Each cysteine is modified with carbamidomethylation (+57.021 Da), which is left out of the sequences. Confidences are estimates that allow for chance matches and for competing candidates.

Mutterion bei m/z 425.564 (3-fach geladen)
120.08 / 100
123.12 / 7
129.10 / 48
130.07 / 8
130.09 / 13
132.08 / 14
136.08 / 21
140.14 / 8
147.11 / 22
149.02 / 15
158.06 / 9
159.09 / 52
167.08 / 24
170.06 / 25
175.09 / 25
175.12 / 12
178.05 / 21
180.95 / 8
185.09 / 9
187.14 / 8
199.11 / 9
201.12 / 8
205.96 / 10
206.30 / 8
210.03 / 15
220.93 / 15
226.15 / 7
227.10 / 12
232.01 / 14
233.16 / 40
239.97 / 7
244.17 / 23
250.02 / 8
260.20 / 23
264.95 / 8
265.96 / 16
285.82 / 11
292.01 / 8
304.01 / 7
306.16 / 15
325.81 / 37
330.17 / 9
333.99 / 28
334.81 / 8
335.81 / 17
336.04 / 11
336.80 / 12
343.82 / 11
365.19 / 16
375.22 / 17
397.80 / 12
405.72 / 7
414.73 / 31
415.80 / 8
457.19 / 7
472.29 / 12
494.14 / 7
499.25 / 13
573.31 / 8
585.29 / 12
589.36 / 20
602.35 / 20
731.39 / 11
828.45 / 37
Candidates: {"LFWPETEKPK": "near certain"}
Formula: C62H91N13O16
Intensity explained: 41%
Bonds covered: 5 of 9
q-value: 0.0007
Neutral mass: 1273.670 Da
Fragment ions: 120.08 (F immonium), 129.10 (y1-18), 130.09 (y1-17), 147.11 (y1), 159.09 (W immonium), 226.15 (y2-18), 233.16 (a2), 244.17 (y2), 405.72 (y7-18(2+)), 414.73 (y7(2+)), 457.19 (int PETE), 499.25 (y8-17(2+)), 585.29 (int PETEK), 602.35 (y5), 731.39 (y6), 828.45 (y7)

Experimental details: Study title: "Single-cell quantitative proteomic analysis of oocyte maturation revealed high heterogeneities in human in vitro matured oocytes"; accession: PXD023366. The material is from Homo sapiens. The sample: material: oocyte (single cell); time: germinal vesicle stage; treatment: none (immature). Digest: trypsin. Acquired on Q Exactive HF with HCD.